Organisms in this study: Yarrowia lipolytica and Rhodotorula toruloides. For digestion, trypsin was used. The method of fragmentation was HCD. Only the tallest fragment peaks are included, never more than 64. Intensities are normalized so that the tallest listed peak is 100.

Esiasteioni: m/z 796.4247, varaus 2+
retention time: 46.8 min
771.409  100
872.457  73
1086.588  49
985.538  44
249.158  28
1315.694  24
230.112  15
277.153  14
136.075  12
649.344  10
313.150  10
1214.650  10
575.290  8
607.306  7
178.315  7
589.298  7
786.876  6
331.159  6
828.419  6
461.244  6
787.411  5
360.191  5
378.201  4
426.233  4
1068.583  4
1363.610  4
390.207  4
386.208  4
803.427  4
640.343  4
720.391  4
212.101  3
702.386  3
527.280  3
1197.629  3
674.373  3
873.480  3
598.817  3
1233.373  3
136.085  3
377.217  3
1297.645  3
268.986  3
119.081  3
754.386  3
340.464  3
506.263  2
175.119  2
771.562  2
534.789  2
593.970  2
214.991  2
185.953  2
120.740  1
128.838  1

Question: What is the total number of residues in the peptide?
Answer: It contains 14 residues.

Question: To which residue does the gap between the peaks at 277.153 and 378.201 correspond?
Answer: The difference is 101.048, which corresponds to threonine (T), residue mass 101.048.

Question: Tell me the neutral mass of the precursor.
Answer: 1590.835 Da [(m/z − 1.00728) × 2].

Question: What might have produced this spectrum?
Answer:
  YITQTLTPVNASQR - 99%

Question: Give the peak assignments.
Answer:
- immonium Y, 136.075
- y1, 175.119
- internal TQ-H2O, 212.101
- internal TQ, 230.112
- a2, 249.158
- b2, 277.153
- internal TQT-H2O, 313.150
- internal TQT, 331.159
- b3-H2O, 360.191
- b3, 378.201
- y7^2+, 386.208
- y3, 390.207
- y4, 461.244
- b4, 506.263
- y10-H2O^2+, 534.789
- y5, 575.290
- b5-H2O, 589.298
- y11-H2O^2+, 598.817
- b5, 607.306
- y12-H2O^2+, 649.344
- b6-H2O, 702.386
- b6, 720.391
- y7-NH3, 754.386
- y7, 771.409
- precursor-H2O^2+, 787.411
- b7-H2O, 803.427
- y8, 872.457
- y9, 985.538
- y10-H2O, 1068.583
- y10, 1086.588
- y11-NH3, 1197.629
- y11, 1214.650
- y12, 1315.694

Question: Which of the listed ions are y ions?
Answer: y1, y3, y4, y5, y7, y8, y9, y10, y11 and y12.

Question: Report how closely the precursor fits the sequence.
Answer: Calculated m/z 796.4256 implies an error of -1.1 ppm.

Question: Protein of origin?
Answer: FGENESH: predicted gene_1.535 protein (FGENESH: predicted gene_1.535, A0A0K3C4U7, Rhodotorula toruloides), residues 64 to 77 (shared; other genes: 1).

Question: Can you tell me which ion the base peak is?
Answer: At m/z 771.409: y7, corresponding to the last 7 residues (PVNASQR), charge 1+.